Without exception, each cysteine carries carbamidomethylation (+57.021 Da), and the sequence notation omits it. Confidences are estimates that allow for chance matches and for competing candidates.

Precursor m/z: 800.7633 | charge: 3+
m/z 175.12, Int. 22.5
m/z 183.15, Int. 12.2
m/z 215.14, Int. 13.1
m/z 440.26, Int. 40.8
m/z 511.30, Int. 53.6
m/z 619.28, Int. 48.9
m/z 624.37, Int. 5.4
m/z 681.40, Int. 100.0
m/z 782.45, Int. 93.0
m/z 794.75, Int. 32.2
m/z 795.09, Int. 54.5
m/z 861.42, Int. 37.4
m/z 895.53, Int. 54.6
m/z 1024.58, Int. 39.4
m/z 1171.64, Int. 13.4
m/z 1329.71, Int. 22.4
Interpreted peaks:
175.12,y1 +R
440.26,y4 +PAP
511.30,y5 +A
624.37,y6 +I
681.40,y7 +G
782.45,y8 +T
895.53,y9 +L
1024.58,y10 +E
1171.64,y11 +F
1329.71,y13 +GT
619.28,b5
861.42,b7 +NK
794.75,prec-H2O+++
795.09,prec-NH3+++
215.14,internal-LT
ID: EFARDNKPLGTFELTGIAPAPR - confident, 99%
Backbone bonds with an ion: 12 of 21
Observed mass: 2399.268 Da

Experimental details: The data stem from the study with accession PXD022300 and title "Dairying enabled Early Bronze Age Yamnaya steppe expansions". Calculus decalcified in EDTA; proteins digested with trypsin by filter-aided sample preparation or SP3; C18 StageTip cleanup; nanoLC-MS/MS on a C18 HSS T3 column, data-dependent HCD on a Q Exactive HF or a Q Exactive. Recorded for this sample: organism: Homo sapiens; material: dental calculus (ancient). The enzyme used for digestion was trypsin. Mass spectrometer used: Q Exactive HF.